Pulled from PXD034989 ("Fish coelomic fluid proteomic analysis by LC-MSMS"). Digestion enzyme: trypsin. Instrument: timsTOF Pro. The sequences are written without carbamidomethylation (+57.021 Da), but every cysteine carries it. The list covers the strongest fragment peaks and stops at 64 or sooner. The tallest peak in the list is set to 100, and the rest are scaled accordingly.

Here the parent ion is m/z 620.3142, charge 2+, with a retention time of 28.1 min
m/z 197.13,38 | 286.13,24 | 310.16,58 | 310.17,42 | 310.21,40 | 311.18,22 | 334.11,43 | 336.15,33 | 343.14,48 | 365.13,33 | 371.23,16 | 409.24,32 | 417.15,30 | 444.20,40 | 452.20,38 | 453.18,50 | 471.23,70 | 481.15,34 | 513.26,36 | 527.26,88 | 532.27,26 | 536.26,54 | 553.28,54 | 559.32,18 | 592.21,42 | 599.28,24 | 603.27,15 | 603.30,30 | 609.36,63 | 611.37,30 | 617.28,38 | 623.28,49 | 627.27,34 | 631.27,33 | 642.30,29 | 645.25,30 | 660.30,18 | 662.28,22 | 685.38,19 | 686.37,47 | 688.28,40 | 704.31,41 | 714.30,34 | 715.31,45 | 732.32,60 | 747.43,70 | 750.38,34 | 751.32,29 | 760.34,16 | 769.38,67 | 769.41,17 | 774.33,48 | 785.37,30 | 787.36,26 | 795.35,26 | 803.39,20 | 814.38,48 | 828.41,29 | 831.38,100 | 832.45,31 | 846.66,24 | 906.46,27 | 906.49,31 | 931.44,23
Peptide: SVFHCTVVYK (high)
PTMs: only the fixed ones | Formula: C57H86N14O15S | Calculated monoisotopic mass: 1238.6118 Da | Precursor mass error: +1.7 ppm | Explained intensity: 26% | Bond coverage: 7 of 9 | Protein: Basal cell adhesion molecule-like isoform X1 (LOC113059717, A0A6P6LHI0) | Precursor neutral mass: 1238.614 Da
Fragment annotation: 310.17 = y2, 409.24 = y3, 471.23 = b4, 527.26 = y8 2+, 603.27 = a5, 609.36 = y5, 631.27 = b5, 714.30 = b6-H2O, 732.32 = b6, 769.38 = y6, 831.38 = b7, 906.46 = y7